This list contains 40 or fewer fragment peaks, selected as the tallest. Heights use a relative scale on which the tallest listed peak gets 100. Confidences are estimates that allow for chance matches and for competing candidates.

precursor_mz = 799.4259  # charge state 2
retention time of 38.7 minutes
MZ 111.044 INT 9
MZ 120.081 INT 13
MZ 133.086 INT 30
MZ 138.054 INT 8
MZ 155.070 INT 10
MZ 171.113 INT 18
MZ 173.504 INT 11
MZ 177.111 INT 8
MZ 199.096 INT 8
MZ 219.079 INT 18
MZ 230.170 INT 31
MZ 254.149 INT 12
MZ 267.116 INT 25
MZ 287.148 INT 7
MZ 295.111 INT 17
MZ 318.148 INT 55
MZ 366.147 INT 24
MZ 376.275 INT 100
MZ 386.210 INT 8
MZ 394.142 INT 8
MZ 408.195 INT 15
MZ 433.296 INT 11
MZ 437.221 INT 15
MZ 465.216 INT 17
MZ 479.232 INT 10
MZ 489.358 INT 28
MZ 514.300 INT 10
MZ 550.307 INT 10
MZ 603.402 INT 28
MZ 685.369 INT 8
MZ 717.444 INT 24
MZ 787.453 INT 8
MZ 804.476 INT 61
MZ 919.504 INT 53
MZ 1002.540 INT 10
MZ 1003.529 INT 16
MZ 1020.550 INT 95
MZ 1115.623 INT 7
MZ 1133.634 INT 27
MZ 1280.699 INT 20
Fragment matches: 376.275 y1; 489.358 y2; 603.402 y3; 717.444 y4; 804.476 y5; 919.504 y6; 1020.550 y7; 1133.634 y8; 1280.699 y9; 171.113 b2; 318.148 b3; 465.216 b4; 787.453 y5-NH3; 1002.540 y7-H2O; 1003.529 y7-NH3; 1115.623 y8-H2O; 254.149 b3-CH4SO; 514.300 b5-CH4SO; 437.221 a4; 219.079 int(AM[+15.9949]); 267.116 int(M[+15.9949]F-CO); 295.111 int(M[+15.9949]F); 366.147 int(AM[+15.9949]F); 408.195 int(M[+15.9949]FL); 479.232 int(AM[+15.9949]FL); 120.081 immonium F; 230.170 cleaved tag
Sequence: VAM[+15.9949]FLTDSNNIK[+229.1629]
Confidence: 0.99
Elemental formula: C67[13C]4H117N16[15N]O22S
Theoretical neutral mass: 1596.8384 Da
Error: -0.7 ppm
Cleavages seen: 10 of 11
From protein: Lysine--tRNA ligase (KARS1, Q15046)
Residues: 554-565
Neutral mass: 1596.837 Da
Order not shown by the fragments: V1-A2

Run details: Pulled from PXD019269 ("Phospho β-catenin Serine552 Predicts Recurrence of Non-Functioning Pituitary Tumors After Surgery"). organism=Homo sapiens. SDS lysis of frozen tumour tissue, pooling per subgroup, trypsin digestion, TMT 4-plex labelling, basic pH RP fractionation into 12 fractions, TiO2 phosphopeptide enrichment; nanoLC-MS/MS on Orbitrap Fusion/Velos, HCD, data-dependent. The sample: material: pituitary tumour tissue; clinical group: non-functioning pituitary tumour; extract: TiO2 phosphopeptide enrichment; tmt channels: non-invasive/non-recurrent (126), invasive (127, 129), recurrent (130); fraction: bRPLC fraction 11. The protease used was trypsin. Precursors were fragmented using HCD.